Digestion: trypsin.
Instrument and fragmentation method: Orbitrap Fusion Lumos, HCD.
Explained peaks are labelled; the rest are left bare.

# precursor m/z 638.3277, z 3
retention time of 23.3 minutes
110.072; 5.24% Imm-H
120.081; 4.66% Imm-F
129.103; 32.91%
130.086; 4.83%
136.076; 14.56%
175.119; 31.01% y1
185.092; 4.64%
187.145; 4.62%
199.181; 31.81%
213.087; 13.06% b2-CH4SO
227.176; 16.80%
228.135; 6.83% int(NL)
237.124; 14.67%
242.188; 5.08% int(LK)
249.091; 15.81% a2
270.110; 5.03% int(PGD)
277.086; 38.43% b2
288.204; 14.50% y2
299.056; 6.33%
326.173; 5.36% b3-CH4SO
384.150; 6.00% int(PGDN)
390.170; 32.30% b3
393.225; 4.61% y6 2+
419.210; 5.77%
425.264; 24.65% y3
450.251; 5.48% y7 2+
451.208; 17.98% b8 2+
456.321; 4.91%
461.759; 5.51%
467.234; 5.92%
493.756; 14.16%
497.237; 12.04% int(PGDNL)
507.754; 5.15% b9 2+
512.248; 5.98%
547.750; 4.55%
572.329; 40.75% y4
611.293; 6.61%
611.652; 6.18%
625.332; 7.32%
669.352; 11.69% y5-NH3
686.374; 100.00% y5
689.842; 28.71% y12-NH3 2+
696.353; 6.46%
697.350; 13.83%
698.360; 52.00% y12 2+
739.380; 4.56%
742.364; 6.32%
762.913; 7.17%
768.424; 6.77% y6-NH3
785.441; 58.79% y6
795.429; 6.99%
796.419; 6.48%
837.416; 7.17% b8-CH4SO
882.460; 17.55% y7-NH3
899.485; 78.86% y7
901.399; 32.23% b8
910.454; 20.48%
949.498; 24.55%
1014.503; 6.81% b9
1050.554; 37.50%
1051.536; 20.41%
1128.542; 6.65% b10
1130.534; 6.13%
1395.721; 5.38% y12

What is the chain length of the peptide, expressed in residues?
The peptide is 16 residues long.

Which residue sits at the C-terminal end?
Arginine (R)

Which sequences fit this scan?
M[Oxidation]ELKPGDNLNVNFHLR
Reliability: 0.99

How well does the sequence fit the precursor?
The expected m/z is 638.3281, making the error -0.7 ppm.

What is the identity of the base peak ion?
Ion: y5. m/z: 686.374. Corresponds to the last 5 residues (NFHLR), charge 1+.

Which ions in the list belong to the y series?
y1, y2, y3, y4, y5, y6, y7 and y12.